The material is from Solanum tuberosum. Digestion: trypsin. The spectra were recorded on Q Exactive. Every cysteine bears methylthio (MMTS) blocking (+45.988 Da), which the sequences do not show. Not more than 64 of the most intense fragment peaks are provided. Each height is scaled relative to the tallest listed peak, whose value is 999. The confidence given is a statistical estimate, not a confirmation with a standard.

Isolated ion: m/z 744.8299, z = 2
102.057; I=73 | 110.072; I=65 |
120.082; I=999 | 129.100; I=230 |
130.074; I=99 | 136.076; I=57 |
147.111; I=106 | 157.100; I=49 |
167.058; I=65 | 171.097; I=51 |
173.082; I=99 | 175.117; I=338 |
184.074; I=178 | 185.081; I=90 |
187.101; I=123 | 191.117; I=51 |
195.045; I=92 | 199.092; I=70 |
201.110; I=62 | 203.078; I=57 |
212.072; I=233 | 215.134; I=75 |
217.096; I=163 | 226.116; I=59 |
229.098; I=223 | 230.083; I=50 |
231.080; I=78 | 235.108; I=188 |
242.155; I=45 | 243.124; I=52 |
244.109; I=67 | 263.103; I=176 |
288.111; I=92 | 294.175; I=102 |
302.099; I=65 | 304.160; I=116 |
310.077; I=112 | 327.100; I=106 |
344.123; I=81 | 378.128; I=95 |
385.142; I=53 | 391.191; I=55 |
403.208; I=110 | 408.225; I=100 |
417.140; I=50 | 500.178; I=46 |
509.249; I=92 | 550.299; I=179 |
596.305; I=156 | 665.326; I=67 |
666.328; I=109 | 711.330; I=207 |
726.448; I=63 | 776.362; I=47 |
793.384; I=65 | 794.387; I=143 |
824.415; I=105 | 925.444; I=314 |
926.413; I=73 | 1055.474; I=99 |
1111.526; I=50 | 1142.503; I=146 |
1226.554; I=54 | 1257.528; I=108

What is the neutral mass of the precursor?
1487.645 Da [(m/z − 1.00728) × 2].

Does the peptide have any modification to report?
None to report.

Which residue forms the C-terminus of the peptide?
Lysine, K.

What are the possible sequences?
FDDGETIDSTNFK
Confidence: 99%
Alternative assignments: none

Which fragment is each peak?
imm(E) 102.057
imm(F) 120.082
y1 147.111
a2 235.108
b2 263.103
internal DGE 302.099
b3 378.128
y3 408.225
b4-H2O 417.140
y5 596.305
y6 711.330
y7 824.415
y10 1111.526
y11 1226.554

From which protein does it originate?
Uncharacterized protein (KY290_006897, A0ABQ7W5C3), residues 16 to 28.

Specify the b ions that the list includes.
b2 and b3.

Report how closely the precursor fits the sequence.
m/z (calc) = 744.8281; error = +2.4 ppm.